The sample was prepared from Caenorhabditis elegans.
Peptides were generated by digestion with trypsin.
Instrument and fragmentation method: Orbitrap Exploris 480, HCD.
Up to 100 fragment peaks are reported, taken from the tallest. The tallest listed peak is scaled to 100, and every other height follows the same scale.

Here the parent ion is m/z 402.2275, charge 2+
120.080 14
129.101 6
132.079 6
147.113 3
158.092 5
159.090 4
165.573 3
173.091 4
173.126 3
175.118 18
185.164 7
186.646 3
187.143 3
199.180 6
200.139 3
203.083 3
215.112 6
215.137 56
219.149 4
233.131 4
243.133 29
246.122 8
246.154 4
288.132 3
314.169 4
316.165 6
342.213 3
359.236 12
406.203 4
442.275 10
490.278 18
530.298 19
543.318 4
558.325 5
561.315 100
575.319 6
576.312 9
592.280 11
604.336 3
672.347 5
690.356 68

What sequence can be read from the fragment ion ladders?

The uncharged mass of the precursor at m/z 402.2275 (2+) is 802.440 Da.

In the y series, reading runs from the C-terminus and begins at water plus a proton (19.018):
y1 175.118: +156.100 = R
y2 246.154: +71.036 = A
y3 359.236: +113.082 = L/I
y4 490.278: +131.042 = M
y5 561.315: +71.037 = A
y6 690.356: +129.041 = E
Gap from the last y ion to MH+: 113.09 = L/I

The b-ion series, read from the N-terminus, with a start of 1.007 (one proton):
b2 243.133: +242.126 = maybe E + L/I, or K + N; order not shown
b3 314.169: +71.036 = A

IEAMLAR, calculated mass 802.437 Da, is the peptide that was matched. The masses do not tell L from I, so that choice is not read from the ladders.

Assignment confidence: confident, 99%
Peak assignments: 175.118: y1, 246.154: y2, 359.236: y3, 490.278: y4, 561.315: y5, 690.356: y6, 243.133: b2, 314.169: b3, 158.092: y1-NH3, 342.213: y3-NH3, 672.347: y6-H2O, 215.137: a2, 203.083: internal-AM, 316.165: internal-AML